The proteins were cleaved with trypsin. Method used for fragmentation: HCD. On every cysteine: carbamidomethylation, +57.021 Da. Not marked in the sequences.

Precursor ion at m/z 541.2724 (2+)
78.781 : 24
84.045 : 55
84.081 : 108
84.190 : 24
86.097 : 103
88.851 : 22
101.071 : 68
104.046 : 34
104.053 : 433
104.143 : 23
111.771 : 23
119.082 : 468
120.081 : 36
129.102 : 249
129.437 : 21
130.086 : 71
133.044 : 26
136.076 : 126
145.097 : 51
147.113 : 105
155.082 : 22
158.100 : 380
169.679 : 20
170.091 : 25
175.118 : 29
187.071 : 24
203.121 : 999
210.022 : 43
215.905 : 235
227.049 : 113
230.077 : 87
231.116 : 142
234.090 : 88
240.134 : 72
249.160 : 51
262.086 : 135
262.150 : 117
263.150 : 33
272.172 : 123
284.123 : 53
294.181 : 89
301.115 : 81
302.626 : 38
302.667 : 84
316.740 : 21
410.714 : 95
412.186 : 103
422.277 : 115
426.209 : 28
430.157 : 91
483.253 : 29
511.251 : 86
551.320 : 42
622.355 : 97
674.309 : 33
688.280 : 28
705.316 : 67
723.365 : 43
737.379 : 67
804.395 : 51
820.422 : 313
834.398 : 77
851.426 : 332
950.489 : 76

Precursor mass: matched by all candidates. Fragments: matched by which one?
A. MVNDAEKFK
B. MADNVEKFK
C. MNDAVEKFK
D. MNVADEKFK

(A)
Matching b and y ions: 9 for A, 5 for B, 5 for C and 6 for D.

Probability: 99%
Annotated peaks: y(1) = 147.11, y(2) = 294.18, y(3) = 422.28, y(4) = 551.32, y(5) = 622.36, y(6) = 737.38, y(7) = 851.43, y(8) = 950.49, b(2) = 231.12, y(1)-H2O = 129.10, y(1)-NH3 = 130.09, y(7)-NH3 = 834.40, a(2) = 203.12, int NDA = 301.12, int NDAE = 430.16, immonium E-H2O = 84.05, immonium K-NH3 = 84.08, immonium M = 104.05, immonium F = 120.08